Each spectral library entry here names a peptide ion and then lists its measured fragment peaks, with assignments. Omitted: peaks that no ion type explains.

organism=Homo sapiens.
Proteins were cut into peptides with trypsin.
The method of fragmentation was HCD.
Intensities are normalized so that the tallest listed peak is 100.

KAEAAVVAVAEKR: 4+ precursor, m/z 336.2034
m=143.12 h=90 int(AV-CO)
m=158.09 h=2 y1-NH3
m=171.11 h=58 int(AV)
m=171.15 h=40 int(VV-CO)
m=173.09 h=3 int(AE-CO)
m=175.12 h=47 y1
m=182.13 h=3 b2-H2O
m=183.11 h=5 b2-NH3
m=199.15 h=14 int(VV)
m=200.14 h=7 b2
m=201.09 h=12 int(AE)
m=270.18 h=12 int(AVV)
m=272.13 h=6 int(AEA)
m=286.19 h=4 y2-NH3
m=303.22 h=83 y2
m=311.17 h=16 b3-H2O
m=329.19 h=5 b3
m=343.16 h=3 int(AEAA)
m=371.20 h=3 int(EAAV)
m=382.21 h=7 b4-H2O
m=400.22 h=42 b4
m=432.26 h=25 y3
m=453.25 h=5 b5-H2O
m=471.26 h=70 b5
m=503.30 h=100 y4
m=570.33 h=6 b6
m=602.36 h=52 y5
m=673.40 h=53 y6
Reliability: 99%

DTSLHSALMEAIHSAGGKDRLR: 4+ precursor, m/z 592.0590
m=110.07 h=56 imm(H)
m=175.12 h=12 y1
m=189.09 h=15 a2
m=199.07 h=8 b2-H2O
m=201.12 h=18 int(SL)
m=217.08 h=9 b2
m=222.66 h=12 y3++
m=225.10 h=16 int(HS)
m=251.15 h=11 int(LH)
m=272.16 h=8 int(SAL)
m=286.10 h=28 b3-H2O
m=304.12 h=7 b3
m=366.20 h=56 y10+++
m=403.90 h=10 y11+++
m=427.58 h=15 y12+++
m=436.76 h=14 y8++
m=444.31 h=10 y3
m=480.27 h=76 y9++
m=514.28 h=9 y14+++
m=526.27 h=8 a5
m=538.04 h=12 y20++++
m=538.29 h=9 y20++++ isotope
m=539.80 h=12 y10-H2O++
m=543.25 h=7 b10++
m=548.80 h=100 y10++
m=551.97 h=8 y15+++
m=554.25 h=11 b5
m=563.30 h=15 y21++++
m=563.55 h=9 y21++++ isotope
m=575.65 h=6 y16+++
m=587.56 h=19 prec-H2O++++
m=587.81 h=30 prec-NH3++++
m=588.06 h=20 prec-NH3++++ isotope
m=604.66 h=8 y17+++
m=604.99 h=11 y17+++ isotope
m=605.34 h=35 y11++
m=640.86 h=35 y12++
m=650.34 h=37 y18+++
m=694.32 h=7 b7-H2O
m=705.39 h=35 y13++
m=712.32 h=12 b7
m=717.05 h=6 y20+++
m=770.91 h=23 y14++
m=771.40 h=25 y14++ isotope
m=825.41 h=26 b8
m=827.44 h=14 y15++
m=862.97 h=10 y16++
m=906.48 h=20 y17++
m=956.46 h=8 b9
m=1085.49 h=13 b10
m=1156.53 h=19 b11
Reliability: 99%

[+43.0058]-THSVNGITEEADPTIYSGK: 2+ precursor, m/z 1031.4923
m=204.13 h=9 y2
m=264.11 h=9 b2-H2O
m=282.12 h=30 b2
m=291.17 h=33 y3
m=341.16 h=6 a3
m=351.14 h=22 b3-H2O
m=369.15 h=42 b3
m=450.21 h=48 b4-H2O
m=454.23 h=72 y4
m=567.31 h=11 y5
m=582.27 h=9 b5
m=639.28 h=22 b6
m=752.37 h=28 b7
m=765.41 h=100 y7
m=880.44 h=12 y8
m=951.47 h=12 y9
m=959.46 h=22 y18++
m=1022.49 h=10 prec-H2O++
m=1022.98 h=26 prec-NH3++
m=1080.52 h=10 y10
m=1280.54 h=11 b12-NH3
m=1297.57 h=38 b12
m=1310.60 h=47 y12
m=1480.72 h=26 y14
m=1594.75 h=38 y15
m=1693.81 h=11 y16
m=1780.85 h=24 y17
Reliability: 99%

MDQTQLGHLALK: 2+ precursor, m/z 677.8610
m=110.07 h=13 imm(H)
m=129.10 h=61 y1-H2O
m=130.09 h=17 y1-NH3
m=147.11 h=70 y1
m=216.10 h=17 int(DQ-CO)
m=219.08 h=31 a2
m=244.09 h=18 int(DQ)
m=247.07 h=19 b2
m=260.20 h=31 y2
m=331.23 h=31 y3
m=375.14 h=59 b3
m=444.32 h=18 y4
m=458.17 h=18 b4-H2O
m=545.82 h=25 y10-H2O++
m=546.32 h=66 y10-NH3++
m=612.34 h=53 y11++
m=638.40 h=100 y6
m=669.35 h=64 prec-NH3++
m=751.48 h=95 y7
m=879.54 h=55 y8
m=980.60 h=85 y9
m=1095.51 h=20 b10
m=1208.62 h=23 b11
Reliability: 99%

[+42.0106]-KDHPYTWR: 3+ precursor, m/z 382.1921
m=110.07 h=55 imm(H)
m=136.08 h=20 imm(Y)
m=159.09 h=5 imm(W)
m=175.12 h=21 y1
m=203.59 h=7 b3-NH3++
m=225.10 h=6 int(DH-CO)
m=233.13 h=33 int(PY-CO)
m=253.09 h=18 int(DH)
m=261.12 h=9 int(PY)
m=269.12 h=18 b2-NH3
m=286.14 h=4 b2
m=344.17 h=4 y2-NH3
m=352.68 h=10 y5-H2O++
m=361.20 h=14 y2
m=361.69 h=67 y5++
m=376.19 h=6 prec-H2O+++
m=376.52 h=29 prec-NH3+++
m=376.85 h=29 prec-NH3+++ isotope
m=405.19 h=11 b3-H2O
m=406.17 h=50 b3-NH3
m=423.20 h=12 b3
m=462.25 h=100 y3
m=487.73 h=4 y7++
m=607.30 h=7 y4-H2O
m=625.31 h=71 y4
m=722.37 h=36 y5
Reliability: 99%